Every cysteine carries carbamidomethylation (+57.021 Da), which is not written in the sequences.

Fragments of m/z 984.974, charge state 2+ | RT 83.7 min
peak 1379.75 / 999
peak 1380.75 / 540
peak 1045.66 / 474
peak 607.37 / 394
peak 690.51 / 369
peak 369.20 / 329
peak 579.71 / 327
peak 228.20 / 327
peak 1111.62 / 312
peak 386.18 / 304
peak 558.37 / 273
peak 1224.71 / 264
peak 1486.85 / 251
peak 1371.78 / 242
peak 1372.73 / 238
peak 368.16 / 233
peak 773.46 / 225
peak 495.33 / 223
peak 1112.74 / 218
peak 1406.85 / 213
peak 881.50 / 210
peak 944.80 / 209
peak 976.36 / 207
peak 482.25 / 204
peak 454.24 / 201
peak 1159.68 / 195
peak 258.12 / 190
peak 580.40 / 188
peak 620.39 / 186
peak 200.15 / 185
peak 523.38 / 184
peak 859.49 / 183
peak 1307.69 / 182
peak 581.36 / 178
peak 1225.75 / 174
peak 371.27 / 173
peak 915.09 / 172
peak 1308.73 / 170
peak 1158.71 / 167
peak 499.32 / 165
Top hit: QAADIVM[+15.9949]LDDNFTCIVK
Confidence: 99%
Alternatives: none close
Mods: oxidation on M7 | Bonds covered: 8 of 16 | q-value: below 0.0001 | Protein match: P-type Cu(+) transporter (PMCAA1, A0A125YSP6) | Location: 1410-1426 | Precursor neutral mass: 1967.933 Da
What each peak is: 620.39 [y(5)] | 881.50 [y(7) +NF] | 1111.62 [y(9) +DD] | 1224.71 [y(10) +L] | 1371.78 [y(11) +M[+15.9949]] | 200.15 [b(2) +QA] | 386.18 [b(4) +AD] | 499.32 [b(5) +I] | 228.20 [y(2)-H2O] | 368.16 [b(4)-H2O] | 369.20 [b(4)-NH3] | 482.25 [b(5)-NH3] | 580.40 [b(6)-H2O] | 976.36 [p-H2O^2] | 1112.74 [y(9) M+1] | 1225.75 [y(10) M+1] | 1372.73 [y(11) M+1]

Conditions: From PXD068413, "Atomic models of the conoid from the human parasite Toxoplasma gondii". The sample was prepared from Toxoplasma gondii. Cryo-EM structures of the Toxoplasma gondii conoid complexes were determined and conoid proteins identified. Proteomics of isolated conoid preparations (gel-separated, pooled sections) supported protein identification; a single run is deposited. Proteolysis was carried out with trypsin. Instrument for these spectra: Orbitrap Eclipse. Fragment m/z values are accurate only to about 0.5.